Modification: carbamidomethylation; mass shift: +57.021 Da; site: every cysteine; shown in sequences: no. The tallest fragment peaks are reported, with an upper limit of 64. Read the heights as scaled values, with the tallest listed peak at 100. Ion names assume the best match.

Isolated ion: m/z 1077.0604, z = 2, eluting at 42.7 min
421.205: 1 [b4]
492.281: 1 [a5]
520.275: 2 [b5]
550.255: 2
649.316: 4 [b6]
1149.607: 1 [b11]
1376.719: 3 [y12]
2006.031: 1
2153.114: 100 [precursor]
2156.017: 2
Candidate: GYSLVEKPGAFPEFEIELK
P(correct): 90%
PTMs: none; Formula: C102H153N21O30; Calculated mass: 2152.1092 Da; Precursor error: -1.4 ppm; Intensity explained: 96%; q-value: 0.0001; Taxon: Caulobacter vibrioides; Measured neutral mass: 2152.106 Da

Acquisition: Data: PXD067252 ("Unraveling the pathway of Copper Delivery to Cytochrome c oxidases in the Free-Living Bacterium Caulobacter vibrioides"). The sample comes from Caulobacter vibrioides NA1000. Recorded for this sample: strain: NA1000; material: whole cells. The peptides result from digestion with trypsin. Mass spectrometer used: timsTOF Pro.